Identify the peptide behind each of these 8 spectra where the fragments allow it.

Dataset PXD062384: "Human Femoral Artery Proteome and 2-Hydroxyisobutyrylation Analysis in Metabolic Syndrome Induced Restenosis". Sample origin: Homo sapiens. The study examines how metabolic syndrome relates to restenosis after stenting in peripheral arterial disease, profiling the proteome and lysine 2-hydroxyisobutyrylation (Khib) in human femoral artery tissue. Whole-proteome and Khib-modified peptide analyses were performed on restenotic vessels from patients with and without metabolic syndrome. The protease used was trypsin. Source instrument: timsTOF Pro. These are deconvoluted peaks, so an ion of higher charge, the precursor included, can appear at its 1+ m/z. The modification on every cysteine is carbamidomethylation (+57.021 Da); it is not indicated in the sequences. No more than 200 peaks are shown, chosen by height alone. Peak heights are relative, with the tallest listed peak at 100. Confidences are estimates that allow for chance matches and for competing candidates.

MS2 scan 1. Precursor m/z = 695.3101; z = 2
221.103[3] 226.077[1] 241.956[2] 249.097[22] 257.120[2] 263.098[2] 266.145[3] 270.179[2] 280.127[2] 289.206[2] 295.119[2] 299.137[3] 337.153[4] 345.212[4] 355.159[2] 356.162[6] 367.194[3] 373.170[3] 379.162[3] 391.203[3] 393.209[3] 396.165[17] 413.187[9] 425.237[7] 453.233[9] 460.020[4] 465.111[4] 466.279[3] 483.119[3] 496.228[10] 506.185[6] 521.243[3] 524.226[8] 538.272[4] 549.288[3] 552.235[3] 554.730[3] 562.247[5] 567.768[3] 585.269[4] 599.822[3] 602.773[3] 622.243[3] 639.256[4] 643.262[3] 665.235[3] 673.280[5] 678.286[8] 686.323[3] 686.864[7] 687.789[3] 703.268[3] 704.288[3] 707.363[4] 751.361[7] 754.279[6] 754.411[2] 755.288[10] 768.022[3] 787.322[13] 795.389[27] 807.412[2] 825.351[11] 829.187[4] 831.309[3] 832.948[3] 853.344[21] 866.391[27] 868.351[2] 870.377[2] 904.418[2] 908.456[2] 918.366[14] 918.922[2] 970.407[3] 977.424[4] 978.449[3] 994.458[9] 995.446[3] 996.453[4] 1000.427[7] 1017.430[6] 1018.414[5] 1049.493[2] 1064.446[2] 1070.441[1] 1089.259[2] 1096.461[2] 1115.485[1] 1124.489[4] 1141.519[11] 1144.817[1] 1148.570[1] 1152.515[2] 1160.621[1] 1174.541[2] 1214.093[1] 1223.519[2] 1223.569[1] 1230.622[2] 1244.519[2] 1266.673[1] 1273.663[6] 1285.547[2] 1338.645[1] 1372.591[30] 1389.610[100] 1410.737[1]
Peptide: [-18.0106]-EHFQDDVFNEK 70%
Assignments: {"221.10": "a2", "249.10": "b2", "373.17": "y3-NH3", "396.17": "b3", "496.23": "a4", "506.19": "internal FQDD", "524.23": "b4", "562.25": "y9-H2O 2+", "622.24": "b10 2+", "639.26": "b5", "751.36": "y6", "754.28": "b6", "825.35": "a7", "853.34": "b7", "866.39": "y7", "977.42": "y8-NH3", "994.46": "y8", "1000.43": "b8", "1096.46": "b9-H2O", "1124.49": "y9-NH3", "1141.52": "y9", "1389.61": "p"}

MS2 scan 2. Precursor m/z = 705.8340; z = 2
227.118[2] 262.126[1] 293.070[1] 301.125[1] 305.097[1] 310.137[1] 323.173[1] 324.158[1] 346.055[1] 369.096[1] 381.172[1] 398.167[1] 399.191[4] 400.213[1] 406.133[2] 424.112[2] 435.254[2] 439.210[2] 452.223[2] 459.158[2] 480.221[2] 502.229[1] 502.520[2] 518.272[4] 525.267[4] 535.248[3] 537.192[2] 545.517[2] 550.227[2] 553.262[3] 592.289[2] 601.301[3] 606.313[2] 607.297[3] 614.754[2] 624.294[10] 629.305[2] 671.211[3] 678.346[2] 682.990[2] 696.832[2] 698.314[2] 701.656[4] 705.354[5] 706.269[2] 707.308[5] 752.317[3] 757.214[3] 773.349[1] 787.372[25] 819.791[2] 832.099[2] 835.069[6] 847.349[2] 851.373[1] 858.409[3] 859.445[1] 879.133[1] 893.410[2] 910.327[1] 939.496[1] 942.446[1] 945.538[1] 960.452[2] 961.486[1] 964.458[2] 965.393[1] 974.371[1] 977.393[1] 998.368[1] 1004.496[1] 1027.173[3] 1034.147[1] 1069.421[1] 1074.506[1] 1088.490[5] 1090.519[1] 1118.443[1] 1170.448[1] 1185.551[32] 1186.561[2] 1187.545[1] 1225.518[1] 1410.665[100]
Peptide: PGAPETAPGDGAGASR 90%
Error: -0.1 ppm; Protein match: Rho-associated protein kinase 2 (ROCK2, O75116); Organism: Homo sapiens
Assignments: {"323.17": "b4", "398.17": "internal PGDGA", "399.19": "internal APET", "452.22": "b5", "480.22": "y11 2+", "518.27": "y6", "525.27": "a6", "535.25": "b6-H2O", "553.26": "b6", "624.29": "b7", "696.83": "p-H2O 2+", "787.37": "y9", "858.41": "y10", "893.41": "b10", "942.45": "y11-NH3", "1088.49": "y12", "1185.55": "y13", "1186.56": "y13 M+1", "1410.67": "p"}

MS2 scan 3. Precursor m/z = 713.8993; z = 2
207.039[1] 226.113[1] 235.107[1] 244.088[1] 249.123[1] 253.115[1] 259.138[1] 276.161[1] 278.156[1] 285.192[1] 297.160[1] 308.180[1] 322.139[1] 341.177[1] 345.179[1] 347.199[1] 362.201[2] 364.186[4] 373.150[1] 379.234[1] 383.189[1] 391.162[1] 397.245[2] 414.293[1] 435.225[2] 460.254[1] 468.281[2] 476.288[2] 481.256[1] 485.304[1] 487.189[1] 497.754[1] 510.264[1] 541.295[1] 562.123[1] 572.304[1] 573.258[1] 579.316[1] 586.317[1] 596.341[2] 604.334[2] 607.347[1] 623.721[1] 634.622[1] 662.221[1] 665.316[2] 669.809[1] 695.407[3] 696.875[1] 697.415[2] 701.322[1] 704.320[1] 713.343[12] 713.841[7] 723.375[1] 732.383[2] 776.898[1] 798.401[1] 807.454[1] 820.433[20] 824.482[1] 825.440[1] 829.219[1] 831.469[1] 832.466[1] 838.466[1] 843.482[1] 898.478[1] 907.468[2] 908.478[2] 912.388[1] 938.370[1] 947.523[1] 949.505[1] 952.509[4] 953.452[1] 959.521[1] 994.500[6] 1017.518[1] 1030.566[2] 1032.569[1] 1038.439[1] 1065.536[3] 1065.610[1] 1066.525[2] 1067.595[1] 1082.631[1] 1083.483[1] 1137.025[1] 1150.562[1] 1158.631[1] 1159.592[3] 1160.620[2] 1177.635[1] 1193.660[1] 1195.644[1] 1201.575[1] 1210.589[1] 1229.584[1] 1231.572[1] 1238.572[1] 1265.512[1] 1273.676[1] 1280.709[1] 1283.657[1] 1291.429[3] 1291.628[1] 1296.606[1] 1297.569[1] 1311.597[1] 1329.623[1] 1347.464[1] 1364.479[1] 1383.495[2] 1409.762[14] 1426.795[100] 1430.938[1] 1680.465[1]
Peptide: [+26.0157]-KLEAQVQELQSK 30%
Assignments: {"345.18": "y3-NH3", "362.20": "y3", "379.23": "b3-H2O", "397.25": "b3", "468.28": "b4", "579.32": "b5-NH3", "586.32": "y5-H2O", "596.34": "b5", "604.33": "y5", "695.41": "b6", "732.38": "y6", "831.47": "y7", "952.51": "b8", "959.52": "y8", "1030.57": "y9", "1159.59": "y10", "1193.66": "b10", "1426.80": "p"}

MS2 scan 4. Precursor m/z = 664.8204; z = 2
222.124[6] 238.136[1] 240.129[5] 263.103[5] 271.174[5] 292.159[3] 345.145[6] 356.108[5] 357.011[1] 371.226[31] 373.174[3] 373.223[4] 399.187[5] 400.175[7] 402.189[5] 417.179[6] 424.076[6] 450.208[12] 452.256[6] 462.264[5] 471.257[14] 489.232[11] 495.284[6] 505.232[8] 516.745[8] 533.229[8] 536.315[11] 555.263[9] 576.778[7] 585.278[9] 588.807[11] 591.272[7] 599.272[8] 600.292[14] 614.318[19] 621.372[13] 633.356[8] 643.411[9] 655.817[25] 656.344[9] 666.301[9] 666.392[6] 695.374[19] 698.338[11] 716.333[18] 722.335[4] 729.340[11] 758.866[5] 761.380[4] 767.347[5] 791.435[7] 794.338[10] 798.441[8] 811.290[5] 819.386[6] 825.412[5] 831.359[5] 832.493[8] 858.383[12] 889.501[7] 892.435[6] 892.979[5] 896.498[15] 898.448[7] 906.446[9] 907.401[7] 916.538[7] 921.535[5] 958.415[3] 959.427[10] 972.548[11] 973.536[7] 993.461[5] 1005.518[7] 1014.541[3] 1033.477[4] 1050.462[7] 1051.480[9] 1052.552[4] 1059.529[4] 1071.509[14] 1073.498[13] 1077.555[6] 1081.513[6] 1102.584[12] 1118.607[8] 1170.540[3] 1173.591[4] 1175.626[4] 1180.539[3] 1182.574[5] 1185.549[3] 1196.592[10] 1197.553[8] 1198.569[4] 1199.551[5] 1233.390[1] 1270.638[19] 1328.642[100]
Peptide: no peptide assigned

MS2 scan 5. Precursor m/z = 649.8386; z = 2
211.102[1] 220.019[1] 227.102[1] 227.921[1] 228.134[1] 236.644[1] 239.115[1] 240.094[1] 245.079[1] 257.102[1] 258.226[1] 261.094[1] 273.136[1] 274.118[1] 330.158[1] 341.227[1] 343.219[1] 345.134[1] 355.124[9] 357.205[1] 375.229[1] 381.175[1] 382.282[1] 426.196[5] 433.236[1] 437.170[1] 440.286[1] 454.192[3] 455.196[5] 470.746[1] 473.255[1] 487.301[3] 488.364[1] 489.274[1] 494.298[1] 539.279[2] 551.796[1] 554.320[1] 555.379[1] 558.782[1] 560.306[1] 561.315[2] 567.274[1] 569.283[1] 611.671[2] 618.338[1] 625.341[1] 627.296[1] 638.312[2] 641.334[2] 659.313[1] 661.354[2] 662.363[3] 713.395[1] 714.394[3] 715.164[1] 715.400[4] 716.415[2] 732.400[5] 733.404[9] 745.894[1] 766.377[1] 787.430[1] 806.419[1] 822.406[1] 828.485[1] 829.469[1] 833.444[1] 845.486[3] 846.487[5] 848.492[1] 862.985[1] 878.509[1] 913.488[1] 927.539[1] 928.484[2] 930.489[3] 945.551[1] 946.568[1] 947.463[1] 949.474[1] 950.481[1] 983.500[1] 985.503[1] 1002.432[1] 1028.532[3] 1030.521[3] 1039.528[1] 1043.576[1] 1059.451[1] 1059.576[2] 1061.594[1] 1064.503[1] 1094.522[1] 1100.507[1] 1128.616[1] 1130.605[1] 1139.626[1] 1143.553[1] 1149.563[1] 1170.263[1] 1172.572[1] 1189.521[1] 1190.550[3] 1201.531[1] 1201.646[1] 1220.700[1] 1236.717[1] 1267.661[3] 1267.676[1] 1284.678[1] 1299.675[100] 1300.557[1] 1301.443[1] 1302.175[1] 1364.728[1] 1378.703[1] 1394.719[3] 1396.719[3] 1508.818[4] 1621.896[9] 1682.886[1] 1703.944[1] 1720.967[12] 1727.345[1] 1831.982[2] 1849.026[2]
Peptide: QE[-18.0106]DVIATANLSR 35%
Assignments: {"240.09": "b2", "355.12": "b3", "375.23": "y3", "426.20": "a4", "437.17": "b4-NH3", "454.19": "b4", "489.27": "y4", "539.28": "a5", "560.31": "y5", "567.27": "b5", "638.31": "b6", "661.35": "y6", "714.39": "y7-H2O", "732.40": "y7", "845.49": "y8", "1059.58": "y10"}

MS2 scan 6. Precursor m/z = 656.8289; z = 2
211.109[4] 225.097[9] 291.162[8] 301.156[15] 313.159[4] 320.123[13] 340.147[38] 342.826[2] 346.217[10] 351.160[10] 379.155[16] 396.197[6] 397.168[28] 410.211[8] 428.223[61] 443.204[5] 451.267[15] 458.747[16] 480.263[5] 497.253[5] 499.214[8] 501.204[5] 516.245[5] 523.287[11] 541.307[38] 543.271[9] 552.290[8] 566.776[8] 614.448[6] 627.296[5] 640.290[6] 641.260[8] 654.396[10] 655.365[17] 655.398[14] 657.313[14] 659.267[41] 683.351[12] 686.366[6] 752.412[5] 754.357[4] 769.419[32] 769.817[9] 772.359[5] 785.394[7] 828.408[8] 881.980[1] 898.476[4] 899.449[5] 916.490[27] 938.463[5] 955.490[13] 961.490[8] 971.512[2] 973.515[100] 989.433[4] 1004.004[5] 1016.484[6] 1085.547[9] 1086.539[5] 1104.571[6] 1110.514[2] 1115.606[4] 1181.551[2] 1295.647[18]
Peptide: IN[-17.0265]EGFDLLHSGK 70%
Assignments: {"211.11": "b2", "225.10": "internal HS", "291.16": "y3", "320.12": "internal GFD", "340.15": "b3", "379.16": "b4-H2O", "397.17": "b4", "410.21": "y4-H2O", "428.22": "y4", "451.27": "internal LLHS", "458.75": "y8 2+", "541.31": "y5", "543.27": "y10-NH3 2+", "641.26": "b6-H2O", "654.40": "y6", "659.27": "b6", "769.42": "y7", "772.36": "b7", "898.48": "y8-H2O", "899.45": "y8-NH3", "916.49": "y8", "955.49": "y9-H2O", "973.52": "y9", "1085.55": "y10-NH3", "1181.55": "y11-H2O"}

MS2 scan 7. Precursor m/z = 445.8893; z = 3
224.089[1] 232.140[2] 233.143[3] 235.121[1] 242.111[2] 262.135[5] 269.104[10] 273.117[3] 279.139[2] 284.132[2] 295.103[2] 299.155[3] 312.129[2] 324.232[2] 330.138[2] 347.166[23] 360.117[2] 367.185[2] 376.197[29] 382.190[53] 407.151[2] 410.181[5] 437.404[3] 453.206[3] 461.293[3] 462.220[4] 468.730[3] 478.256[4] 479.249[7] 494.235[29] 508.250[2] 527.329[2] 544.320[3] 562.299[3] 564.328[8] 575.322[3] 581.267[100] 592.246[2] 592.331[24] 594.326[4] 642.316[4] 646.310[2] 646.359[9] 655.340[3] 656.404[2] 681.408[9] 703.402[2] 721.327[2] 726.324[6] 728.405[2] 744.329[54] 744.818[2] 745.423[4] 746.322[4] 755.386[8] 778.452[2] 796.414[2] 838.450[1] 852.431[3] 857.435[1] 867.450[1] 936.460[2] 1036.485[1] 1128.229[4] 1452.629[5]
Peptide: MHIPIYSFDGR 99%
Error: +1.4 ppm; Protein match: Collagen alpha-1(XV) chain (COL15A1, P39059); Organism: Homo sapiens
Assignments: {"232.14": "y2", "269.10": "b2", "330.14": "y3-NH3", "347.17": "y3", "382.19": "b3", "468.73": "y8-H2O 2+", "494.24": "y4", "564.33": "a5", "581.27": "y5", "592.33": "b5", "726.32": "y6-H2O", "744.33": "y6", "755.39": "b6", "936.46": "y8-H2O"}

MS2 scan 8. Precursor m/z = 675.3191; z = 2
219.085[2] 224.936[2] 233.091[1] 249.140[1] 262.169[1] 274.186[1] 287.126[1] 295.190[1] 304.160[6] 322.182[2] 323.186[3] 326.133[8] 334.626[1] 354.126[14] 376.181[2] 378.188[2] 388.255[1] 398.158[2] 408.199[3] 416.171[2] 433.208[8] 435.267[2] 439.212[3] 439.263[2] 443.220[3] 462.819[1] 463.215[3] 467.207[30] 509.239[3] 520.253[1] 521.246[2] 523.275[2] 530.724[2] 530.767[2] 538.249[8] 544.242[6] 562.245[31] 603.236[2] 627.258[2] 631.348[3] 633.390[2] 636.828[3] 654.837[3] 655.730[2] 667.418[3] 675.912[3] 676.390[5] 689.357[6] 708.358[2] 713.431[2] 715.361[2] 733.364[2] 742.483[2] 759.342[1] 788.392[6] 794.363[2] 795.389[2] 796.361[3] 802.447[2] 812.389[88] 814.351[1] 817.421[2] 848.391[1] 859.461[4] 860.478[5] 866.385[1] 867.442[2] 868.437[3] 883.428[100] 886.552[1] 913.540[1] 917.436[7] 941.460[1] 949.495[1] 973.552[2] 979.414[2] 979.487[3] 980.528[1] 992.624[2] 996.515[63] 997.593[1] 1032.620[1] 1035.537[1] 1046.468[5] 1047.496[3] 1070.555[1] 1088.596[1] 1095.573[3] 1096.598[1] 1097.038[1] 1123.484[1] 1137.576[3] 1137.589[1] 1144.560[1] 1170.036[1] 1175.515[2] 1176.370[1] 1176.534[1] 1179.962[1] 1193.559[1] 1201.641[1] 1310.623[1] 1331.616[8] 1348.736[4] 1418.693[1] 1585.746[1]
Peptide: unknown